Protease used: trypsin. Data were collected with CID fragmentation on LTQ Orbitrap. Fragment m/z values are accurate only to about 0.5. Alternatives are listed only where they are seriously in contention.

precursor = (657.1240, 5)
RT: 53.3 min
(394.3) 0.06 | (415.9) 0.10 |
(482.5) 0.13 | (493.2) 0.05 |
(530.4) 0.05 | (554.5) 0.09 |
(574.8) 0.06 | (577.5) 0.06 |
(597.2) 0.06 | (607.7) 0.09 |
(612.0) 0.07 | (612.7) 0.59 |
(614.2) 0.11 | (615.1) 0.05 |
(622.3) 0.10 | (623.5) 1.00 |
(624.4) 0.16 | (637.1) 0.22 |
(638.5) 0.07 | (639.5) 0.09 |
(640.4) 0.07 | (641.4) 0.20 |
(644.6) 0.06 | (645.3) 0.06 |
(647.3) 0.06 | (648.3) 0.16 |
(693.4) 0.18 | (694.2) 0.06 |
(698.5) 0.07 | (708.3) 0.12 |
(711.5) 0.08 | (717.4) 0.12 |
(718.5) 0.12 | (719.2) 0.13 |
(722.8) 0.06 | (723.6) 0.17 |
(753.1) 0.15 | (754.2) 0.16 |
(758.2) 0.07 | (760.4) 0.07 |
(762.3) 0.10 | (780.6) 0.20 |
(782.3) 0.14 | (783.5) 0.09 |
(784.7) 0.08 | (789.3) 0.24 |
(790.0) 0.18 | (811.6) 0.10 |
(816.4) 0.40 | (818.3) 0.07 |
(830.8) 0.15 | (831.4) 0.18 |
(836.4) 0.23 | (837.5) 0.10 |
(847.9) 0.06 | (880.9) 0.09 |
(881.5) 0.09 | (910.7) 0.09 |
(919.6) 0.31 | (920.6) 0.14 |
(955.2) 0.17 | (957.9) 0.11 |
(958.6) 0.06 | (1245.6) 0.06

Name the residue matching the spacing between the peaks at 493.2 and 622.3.
The residue mass of glutamate (E) is 129.0, which matches the gap of 129.1.

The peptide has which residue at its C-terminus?
K, lysine.

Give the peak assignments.
394.3 b4-NH3 | 415.9 y8++ | 493.2 y5 | 554.5 y17+++ | 574.8 y12++ | 622.3 y6 | 623.5 y13++ | 637.1 b6 or b20+++ | 639.5 b13++ | 693.4 y7 | 694.2 y7 13C | 708.3 b7 | 722.8 y15++ | 780.6 y16++ | 811.6 b17++ | 816.4 y26+++ | 830.8 y17++ | 836.4 b8 | 837.5 b8 13C | 880.9 y18++ | 919.6 b19++ | 955.2 b20++ | 957.9 y30+++ | 1245.6 y13

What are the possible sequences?
KGPQPEAKPAEGSSGTVTDAKPSSSGHAETSSAK, probability 99%

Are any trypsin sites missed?
1, located after K1.

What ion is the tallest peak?
m/z 623.5 is due to y13++, that is, the last 13 residues (PSSSGHAETSSAK), charge 2+.